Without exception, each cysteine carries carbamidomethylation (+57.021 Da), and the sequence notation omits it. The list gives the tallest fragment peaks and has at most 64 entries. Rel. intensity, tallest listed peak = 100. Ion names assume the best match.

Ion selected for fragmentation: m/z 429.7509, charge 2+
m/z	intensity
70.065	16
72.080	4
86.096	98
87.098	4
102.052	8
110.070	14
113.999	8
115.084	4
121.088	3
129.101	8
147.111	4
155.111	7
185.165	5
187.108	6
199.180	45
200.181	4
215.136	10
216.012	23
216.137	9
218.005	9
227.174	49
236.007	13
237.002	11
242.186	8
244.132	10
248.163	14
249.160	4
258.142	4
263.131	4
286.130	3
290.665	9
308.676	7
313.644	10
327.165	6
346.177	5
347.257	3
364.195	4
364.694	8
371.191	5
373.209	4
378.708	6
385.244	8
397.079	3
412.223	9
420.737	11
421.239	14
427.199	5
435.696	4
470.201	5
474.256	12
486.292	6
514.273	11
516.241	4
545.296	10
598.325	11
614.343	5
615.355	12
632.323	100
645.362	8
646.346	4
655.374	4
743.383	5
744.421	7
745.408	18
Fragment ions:
* 70.065 = immonium P
* 86.096 = immonium L/I
* 87.098 = immonium L/I isotope
* 129.101 = y1-H2O
* 147.111 = y1
* 199.180 = a2
* 227.174 = b2
* 248.163 = y2
* 364.694 = y7-NH3²⁺
* 373.209 = y7²⁺
* 385.244 = b4
* 420.737 = p-H2O²⁺
* 421.239 = p-NH3²⁺
* 474.256 = y4
* 545.296 = y5
* 632.323 = y6
* 745.408 = y7
Peptide matches:
1. ILSAPETK - 95%
Modified residues: none | Formula: C38H67N9O13 | Calculated monoisotopic mass: 857.4858 Da | Explained intensity: 56% | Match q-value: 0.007 | Order not shown by the fragments: P5-E6

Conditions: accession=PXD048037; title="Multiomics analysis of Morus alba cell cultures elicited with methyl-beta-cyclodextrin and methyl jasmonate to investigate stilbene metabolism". The sample under study is from Morus alba. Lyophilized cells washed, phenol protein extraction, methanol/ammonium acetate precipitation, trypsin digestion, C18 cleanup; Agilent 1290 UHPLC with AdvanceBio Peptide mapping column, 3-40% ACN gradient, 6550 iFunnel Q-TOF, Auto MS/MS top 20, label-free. Sample conditions: material: suspension culture cells; extract: total protein, phenol extraction, tryptic digest; time: 48 h. Proteins were digested with trypsin. Instrument = 6550 iFunnel Q-TOF LC/MS; fragmentation = CID.